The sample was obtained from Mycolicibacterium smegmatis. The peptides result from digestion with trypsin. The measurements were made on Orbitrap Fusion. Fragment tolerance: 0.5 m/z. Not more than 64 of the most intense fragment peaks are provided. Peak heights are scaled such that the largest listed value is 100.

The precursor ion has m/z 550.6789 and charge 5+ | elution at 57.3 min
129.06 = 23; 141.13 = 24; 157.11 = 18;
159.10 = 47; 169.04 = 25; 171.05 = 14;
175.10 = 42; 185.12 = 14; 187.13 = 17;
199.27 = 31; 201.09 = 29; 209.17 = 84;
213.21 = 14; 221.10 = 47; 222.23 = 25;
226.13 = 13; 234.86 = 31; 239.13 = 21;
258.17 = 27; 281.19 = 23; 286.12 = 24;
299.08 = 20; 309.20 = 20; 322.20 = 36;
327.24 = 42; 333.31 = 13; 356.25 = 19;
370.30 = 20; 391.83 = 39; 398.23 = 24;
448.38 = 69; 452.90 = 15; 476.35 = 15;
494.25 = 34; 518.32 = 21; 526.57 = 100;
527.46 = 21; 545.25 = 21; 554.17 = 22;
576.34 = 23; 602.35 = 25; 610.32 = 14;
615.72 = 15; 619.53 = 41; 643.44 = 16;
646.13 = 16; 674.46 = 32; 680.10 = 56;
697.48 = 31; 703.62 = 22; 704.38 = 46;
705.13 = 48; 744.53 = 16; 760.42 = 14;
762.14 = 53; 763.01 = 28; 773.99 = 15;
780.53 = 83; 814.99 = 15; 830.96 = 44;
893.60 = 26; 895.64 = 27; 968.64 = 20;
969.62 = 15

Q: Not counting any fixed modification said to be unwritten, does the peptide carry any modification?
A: The answer is no.

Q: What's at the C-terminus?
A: It is arginine (R).

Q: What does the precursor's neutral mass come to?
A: A neutral mass of 2748.358 Da follows from (m/z − 1.00728) × 5.

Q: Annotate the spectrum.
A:
m/z 159.10: a2
m/z 169.04: b2-H2O
m/z 175.10: y1
m/z 187.13: b2
m/z 234.86: y3 2+
m/z 356.25: y6 2+
m/z 391.83: y7 2+
m/z 448.38: y8 2+
m/z 526.57: y10 2+
m/z 545.25: b6
m/z 554.17: y16 3+
m/z 619.53: y12 2+
m/z 646.13: y18 3+
m/z 680.10: y19 3+
m/z 704.38: y14 2+
m/z 762.14: y15 2+
m/z 895.64: y8
m/z 968.64: y18 2+

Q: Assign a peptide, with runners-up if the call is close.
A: {"EGSAVTPATFEHDGLSVGVLAGGEHRR": "99%"}

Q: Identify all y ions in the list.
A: y1, y3, y6, y7, y8, y10, y12, y14, y15, y16, y18 and y19.

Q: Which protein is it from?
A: Multifunctional enzyme siroheme synthase Cysg (cysG, I7G8X9), residues 111 to 137.